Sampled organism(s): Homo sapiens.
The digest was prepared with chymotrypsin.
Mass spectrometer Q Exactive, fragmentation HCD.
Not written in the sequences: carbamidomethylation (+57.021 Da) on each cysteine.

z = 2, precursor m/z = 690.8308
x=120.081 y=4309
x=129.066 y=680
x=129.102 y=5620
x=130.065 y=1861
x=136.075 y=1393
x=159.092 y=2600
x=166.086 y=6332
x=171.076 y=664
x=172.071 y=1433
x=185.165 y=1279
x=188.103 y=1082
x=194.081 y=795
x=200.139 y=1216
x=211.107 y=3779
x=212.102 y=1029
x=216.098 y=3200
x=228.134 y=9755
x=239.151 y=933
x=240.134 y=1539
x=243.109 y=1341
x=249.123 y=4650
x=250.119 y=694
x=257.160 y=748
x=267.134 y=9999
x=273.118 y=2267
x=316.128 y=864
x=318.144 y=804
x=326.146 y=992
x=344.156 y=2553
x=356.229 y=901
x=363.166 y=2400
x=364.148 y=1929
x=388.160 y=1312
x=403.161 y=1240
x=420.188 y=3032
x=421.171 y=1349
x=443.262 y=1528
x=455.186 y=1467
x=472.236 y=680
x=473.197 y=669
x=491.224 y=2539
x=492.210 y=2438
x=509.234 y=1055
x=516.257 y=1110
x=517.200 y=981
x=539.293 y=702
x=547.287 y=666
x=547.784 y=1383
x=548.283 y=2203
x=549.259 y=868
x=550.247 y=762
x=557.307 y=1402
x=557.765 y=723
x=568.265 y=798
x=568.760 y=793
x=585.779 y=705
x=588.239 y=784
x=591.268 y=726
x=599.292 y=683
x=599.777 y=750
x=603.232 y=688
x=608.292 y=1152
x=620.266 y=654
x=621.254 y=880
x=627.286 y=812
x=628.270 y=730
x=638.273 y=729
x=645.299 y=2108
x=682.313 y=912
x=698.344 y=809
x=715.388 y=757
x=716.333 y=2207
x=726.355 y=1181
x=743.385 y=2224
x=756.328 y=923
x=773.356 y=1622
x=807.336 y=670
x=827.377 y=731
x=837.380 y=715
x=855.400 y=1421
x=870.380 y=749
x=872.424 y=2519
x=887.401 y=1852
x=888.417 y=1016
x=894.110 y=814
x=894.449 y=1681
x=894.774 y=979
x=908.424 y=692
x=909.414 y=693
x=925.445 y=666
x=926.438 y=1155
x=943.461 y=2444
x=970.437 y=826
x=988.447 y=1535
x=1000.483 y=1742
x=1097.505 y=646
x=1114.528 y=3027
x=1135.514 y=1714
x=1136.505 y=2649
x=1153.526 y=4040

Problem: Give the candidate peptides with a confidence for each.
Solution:
  VQKSNWEAGNTF	99%

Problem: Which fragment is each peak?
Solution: y1 (166.086), y2 (267.134), y5 (509.234), y6 (638.273), y10 (1153.526), b2 (228.134), b3 (356.229), b4 (443.262), b5 (557.307), b6 (743.385), b7 (872.424), b8 (943.461), b8^2 (472.236), b9 (1000.483), b10 (1114.528), b10^2 (557.765), b11^2 (608.292), y2-18 (249.123), y3-18 (363.166), y3-17 (364.148), y4-18 (420.188), y4-17 (421.171), y5-18 (491.224), y5-17 (492.210), y6-18 (620.266), y6-17 (621.254), y7-17 (807.336), y10-18 (1135.514), y10-17 (1136.505), y10-18^2 (568.265), y10-17^2 (568.760), b2-17 (211.107), b5-18 (539.293), b6-17 (726.355), b7-17 (855.400), b8-18 (925.445), b8-17 (926.438), b10-17 (1097.505), b10-17^2 (549.259), b11-18^2 (599.292), b11-17^2 (599.777), a2 (200.139), a6 (715.388), precursor-17^2 (682.313), internal AG (129.066), internal GN (172.071), internal NT-28 (188.103), internal NT (216.098), internal AGN (243.109), internal QK (257.160), internal GNT (273.118), internal WE (316.128), internal AGNT (344.156), internal SNW (388.160), internal KSNW (516.257), internal SNWE (517.200), immonium F (120.081), immonium W (159.092)

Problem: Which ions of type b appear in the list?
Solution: b2, b3, b4, b5, b6, b7, b8, b9, b10 and b11.

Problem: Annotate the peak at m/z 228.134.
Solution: The annotation at m/z 228.134 is b2, which stands for the first 2 residues (VQ), charge 1+.

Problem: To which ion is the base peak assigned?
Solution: mz=267.134; ion=y2; description=the last 2 residues (TF), charge 1+